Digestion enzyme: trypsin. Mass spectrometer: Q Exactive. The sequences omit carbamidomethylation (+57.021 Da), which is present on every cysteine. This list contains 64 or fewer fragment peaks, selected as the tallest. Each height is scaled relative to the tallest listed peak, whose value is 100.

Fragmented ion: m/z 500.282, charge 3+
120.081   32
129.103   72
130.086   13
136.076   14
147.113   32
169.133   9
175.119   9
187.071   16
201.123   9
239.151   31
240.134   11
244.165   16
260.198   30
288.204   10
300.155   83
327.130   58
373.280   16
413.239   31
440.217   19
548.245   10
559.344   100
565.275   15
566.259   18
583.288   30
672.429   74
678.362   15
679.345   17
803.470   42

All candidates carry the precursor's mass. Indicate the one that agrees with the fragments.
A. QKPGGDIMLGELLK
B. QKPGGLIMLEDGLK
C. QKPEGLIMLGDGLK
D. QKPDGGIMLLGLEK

Candidate A. Match counts for b and y ions: 7 for A, 3 for B, 2 for C and 5 for D.

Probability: 0.99
Assigned peaks: 147.11 -> y1, 260.20 -> y2, 373.28 -> y3, 559.34 -> y5, 672.43 -> y6, 803.47 -> y7, 583.29 -> b6, 129.10 -> y1-H2O, 130.09 -> y1-NH3, 239.15 -> b2-H2O, 240.13 -> b2-NH3, 120.08 -> b2-H2O 2+, 565.28 -> b6-H2O, 566.26 -> b6-NH3, 678.36 -> b7-H2O, 679.35 -> b7-NH3, 187.07 -> int(GE), 300.16 -> int(LGE), 327.13 -> int(PGGD), 413.24 -> int(LGEL), 440.22 -> int(PGGDI)